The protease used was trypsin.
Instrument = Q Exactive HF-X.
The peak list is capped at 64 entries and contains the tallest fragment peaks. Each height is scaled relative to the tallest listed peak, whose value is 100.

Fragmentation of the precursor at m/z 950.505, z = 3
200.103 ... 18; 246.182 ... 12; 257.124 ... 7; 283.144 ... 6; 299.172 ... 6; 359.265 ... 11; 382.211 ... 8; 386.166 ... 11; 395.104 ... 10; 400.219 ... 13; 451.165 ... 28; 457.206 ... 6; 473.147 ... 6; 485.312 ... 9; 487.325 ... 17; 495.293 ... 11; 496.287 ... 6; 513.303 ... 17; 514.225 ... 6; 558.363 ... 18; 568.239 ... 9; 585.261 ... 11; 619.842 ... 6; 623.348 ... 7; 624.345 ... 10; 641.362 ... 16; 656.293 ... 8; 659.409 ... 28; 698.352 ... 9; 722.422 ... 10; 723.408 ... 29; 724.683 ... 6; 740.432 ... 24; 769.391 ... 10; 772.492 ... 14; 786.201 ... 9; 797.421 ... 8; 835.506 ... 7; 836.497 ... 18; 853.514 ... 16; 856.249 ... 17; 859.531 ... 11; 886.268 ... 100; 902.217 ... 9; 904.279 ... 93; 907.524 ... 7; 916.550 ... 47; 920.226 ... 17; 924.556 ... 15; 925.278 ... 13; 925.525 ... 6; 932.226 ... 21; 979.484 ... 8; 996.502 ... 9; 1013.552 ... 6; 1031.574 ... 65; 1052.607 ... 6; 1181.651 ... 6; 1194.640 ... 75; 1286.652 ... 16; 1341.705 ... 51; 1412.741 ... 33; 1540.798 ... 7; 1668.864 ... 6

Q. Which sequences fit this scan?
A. LANTLQVLAQEGAQAFYN[+0.9840]GSLTAQIVK
Conf.: firm
Alternatives: none in contention

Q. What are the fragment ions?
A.
246.182 y2
359.265 y3
487.325 y4
558.363 y5
659.409 y6
772.492 y7
859.531 y8
916.550 y9
1031.574 y10
1194.640 y11
1341.705 y12
1412.741 y13
1540.798 y14
1668.864 y16
299.172 b3
400.219 b4
513.303 b5
641.362 b6
740.432 b7
853.514 b8
924.556 b9
1052.607 b10
1181.651 b11
1013.552 y10-H2O
797.421 y15-H2O^2+
382.211 b4-H2O
495.293 b5-H2O
623.348 b6-H2O
722.422 b7-H2O
723.408 b7-NH3
835.506 b8-H2O
836.497 b8-NH3
907.524 b9-NH3
485.312 a5
200.103 internal-AQ
257.124 internal-GAQ
386.166 internal-AQEG

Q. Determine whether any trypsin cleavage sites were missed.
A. None present.

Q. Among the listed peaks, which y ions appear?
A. y2, y3, y4, y5, y6, y7, y8, y9, y10, y11, y12, y13, y14 and y16.

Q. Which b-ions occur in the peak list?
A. b3, b4, b5, b6, b7, b8, b9, b10 and b11.